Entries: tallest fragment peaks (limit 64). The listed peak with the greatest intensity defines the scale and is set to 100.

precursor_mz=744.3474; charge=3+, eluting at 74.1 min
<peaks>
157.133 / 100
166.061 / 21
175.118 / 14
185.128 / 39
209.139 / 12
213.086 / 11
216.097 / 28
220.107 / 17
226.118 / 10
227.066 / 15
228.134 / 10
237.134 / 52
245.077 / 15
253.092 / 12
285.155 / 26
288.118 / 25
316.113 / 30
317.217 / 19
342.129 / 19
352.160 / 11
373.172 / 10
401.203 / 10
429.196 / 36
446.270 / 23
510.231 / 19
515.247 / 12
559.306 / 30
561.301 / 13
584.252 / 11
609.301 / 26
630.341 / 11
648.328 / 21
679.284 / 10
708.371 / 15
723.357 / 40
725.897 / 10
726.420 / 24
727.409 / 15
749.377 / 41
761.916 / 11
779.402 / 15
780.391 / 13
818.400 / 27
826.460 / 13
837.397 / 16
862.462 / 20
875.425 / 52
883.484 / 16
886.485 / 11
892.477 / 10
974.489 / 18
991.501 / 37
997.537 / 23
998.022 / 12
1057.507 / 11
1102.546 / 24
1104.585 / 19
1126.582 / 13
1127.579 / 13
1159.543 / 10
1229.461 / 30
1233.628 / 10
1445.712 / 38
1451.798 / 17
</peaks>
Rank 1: AIEDEGGNPDEIEITSDGNKK 0.99
Molecular formula: C91H147N25O40; Explained intensity: 37%; Observed mass: 2230.020 Da; Residues the ladder does not order: A1-I2, E3-D4, G6-N8, P9-D10, G18-K21
Annotated peaks:
a2	157.133
y7	749.377
y13²⁺	723.357
b2	185.128
y13	1445.712
y9	991.501
b4	429.196
y4	446.270
y6	648.328
y8	862.462
y10	1104.585
PDE internal	342.129
y16²⁺	837.397
y5	561.301
PDEIE internal	584.252
y11	1233.628
a4	401.203

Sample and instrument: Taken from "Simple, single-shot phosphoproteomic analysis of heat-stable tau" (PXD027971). Species listed for the study: Macaca mulatta and Rattus norvegicus. Recorded for this sample: material: dorsolateral prefrontal cortex; time: 25.3 years of age; age group: aged; extract: heat-stable fraction, total lysate (unenriched). The digesting enzyme was trypsin. Mass spectrometer: Q Exactive.